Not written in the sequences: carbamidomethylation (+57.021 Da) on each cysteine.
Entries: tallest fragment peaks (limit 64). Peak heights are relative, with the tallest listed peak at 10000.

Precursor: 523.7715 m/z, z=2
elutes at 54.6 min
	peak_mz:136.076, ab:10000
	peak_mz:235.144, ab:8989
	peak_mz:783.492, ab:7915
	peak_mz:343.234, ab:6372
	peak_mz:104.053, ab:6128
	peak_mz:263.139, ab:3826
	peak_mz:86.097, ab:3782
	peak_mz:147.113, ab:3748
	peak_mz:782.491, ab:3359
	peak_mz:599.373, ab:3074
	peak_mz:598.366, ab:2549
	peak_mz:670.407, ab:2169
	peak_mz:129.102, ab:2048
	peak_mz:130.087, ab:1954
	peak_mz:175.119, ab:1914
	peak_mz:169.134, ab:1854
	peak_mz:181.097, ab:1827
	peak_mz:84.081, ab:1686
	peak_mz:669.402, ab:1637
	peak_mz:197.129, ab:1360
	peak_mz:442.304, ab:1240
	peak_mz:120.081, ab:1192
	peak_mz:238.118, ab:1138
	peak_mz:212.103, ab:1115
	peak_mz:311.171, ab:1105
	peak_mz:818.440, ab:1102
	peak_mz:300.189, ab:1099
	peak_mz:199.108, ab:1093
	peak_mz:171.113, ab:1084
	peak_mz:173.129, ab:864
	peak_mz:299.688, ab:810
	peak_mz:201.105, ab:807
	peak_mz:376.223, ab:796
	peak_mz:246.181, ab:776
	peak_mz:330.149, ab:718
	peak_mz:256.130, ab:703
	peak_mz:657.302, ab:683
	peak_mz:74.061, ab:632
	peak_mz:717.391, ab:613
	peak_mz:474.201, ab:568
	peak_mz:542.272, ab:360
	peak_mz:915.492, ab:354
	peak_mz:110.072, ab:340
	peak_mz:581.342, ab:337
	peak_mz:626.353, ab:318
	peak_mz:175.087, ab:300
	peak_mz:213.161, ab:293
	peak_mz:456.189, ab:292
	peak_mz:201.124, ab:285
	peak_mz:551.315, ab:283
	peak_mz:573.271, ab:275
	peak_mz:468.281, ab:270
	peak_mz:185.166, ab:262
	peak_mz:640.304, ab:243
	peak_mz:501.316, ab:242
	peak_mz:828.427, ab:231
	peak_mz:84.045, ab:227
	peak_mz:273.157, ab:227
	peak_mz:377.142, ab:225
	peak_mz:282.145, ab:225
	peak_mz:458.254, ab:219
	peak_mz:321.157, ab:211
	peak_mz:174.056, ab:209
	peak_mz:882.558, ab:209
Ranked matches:
1. MPTGW(diox)VPVK | highly likely
Formula: C48H75N11O13S | Mass error: +1.7 ppm | Bond coverage: 7 of 8 | Order not fixed by the main ion series: G4-W5
Fragment assignments: 74.061 imm(T) | 84.081 imm(K-17) | 104.053 imm(M) | 129.102 y1-18 | 130.087 y1-17 | 147.113 y1 | 201.105 a2 | 238.118 int PTG-18 | 246.181 y2 | 256.130 int PTG | 330.149 b3 | 343.234 y3 | 442.304 y4 | 458.254 y8^2+ | 474.201 int PTGW(diox) | 573.271 int PTGW(diox)V | 717.391 y6 | 818.440 y7 | 915.492 y8

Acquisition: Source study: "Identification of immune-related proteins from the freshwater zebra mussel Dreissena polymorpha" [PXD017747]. Source species: Dreissena polymorpha. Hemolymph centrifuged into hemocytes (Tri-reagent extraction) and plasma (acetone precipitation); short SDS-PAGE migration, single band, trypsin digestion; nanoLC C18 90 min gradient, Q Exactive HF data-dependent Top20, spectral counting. The digest was prepared with trypsin. The instrument was Q Exactive HF.